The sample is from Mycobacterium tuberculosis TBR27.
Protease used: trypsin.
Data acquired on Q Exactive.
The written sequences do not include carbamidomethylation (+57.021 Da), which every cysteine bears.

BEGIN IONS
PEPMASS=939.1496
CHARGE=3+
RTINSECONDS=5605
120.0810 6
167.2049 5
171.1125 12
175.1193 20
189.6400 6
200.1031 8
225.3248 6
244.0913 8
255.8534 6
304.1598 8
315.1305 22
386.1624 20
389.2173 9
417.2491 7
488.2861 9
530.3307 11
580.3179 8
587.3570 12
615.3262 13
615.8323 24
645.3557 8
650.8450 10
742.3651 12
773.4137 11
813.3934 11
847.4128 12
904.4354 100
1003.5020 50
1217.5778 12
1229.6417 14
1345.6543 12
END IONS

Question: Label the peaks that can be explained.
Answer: 175.1193 -> y1 +R | 304.1598 -> y2 +E | 530.3307 -> y4 +LI | 645.3557 -> y5 +D | 847.4128 -> y7 +SD | 904.4354 -> y8 +G | 1003.5020 -> y9 +V | 1345.6543 -> y13 | 171.1125 -> b2 +VA | 417.2491 -> b4 +VF | 488.2861 -> b5 +A | 587.3570 -> b6 +V | 773.4137 -> b8 +GE | 1229.6417 -> b13 | 615.3262 -> b13^2+ | 742.3651 -> y6-H2O | 200.1031 -> int(AAG) | 244.0913 -> int(GAD) | 315.1305 -> int(AGAD) | 389.2173 -> int(AVFA) | 120.0810 -> immonium F

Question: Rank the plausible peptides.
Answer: VAVFAVGEKADAAVAAGADVVGSDDLIER - very strong

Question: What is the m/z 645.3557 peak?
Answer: m/z: 645.3557 | Ion: y5 | Description: the last 5 residues (DLIER), charge 1+

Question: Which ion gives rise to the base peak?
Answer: m/z 904.4354 is due to y8, that is, the last 8 residues (GSDDLIER), charge 1+.